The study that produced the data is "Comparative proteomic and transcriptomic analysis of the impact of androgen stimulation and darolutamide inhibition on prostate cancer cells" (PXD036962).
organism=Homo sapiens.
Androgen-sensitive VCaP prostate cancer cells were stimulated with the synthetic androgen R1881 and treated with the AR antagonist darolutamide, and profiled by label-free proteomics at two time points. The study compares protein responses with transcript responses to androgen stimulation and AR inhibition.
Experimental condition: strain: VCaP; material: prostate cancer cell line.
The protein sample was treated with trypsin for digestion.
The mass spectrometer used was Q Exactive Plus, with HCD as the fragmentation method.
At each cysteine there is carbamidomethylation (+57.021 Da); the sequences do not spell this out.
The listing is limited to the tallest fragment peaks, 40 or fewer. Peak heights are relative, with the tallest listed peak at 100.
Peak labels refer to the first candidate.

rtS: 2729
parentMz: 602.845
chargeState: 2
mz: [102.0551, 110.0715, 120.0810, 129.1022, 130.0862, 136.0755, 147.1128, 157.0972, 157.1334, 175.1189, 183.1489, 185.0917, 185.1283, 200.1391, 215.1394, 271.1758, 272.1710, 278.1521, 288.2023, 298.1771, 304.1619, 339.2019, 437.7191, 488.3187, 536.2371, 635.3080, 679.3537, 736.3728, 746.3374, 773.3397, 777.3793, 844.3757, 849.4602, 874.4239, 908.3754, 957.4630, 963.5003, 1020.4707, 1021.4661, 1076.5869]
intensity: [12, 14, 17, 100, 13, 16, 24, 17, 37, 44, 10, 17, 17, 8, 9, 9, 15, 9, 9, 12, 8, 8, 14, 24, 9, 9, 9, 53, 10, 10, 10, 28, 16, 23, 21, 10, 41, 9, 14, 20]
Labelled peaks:
| m/z | ion |
|---|---|
| 175.12 | y1 +R |
| 679.35 | y7 |
| 736.37 | y8 +G |
| 849.46 | y9 +I |
| 963.50 | y10 +N |
| 1076.59 | y11 +L |
| 339.20 | b3-NH3 |
| 136.08 | imm. Y |
Top hit: KLNIGGGGLGYR
Certainty: 99%
Lower-ranked matches: none
Bonds covered: 6 of 11; Protein: ATP-dependent RNA helicase DDX42 (DDX42, Q86XP3); Location: 650-661; Species: Homo sapiens; Neutral mass: 1203.675 Da; Residues whose order the peaks leave open: G6-Y11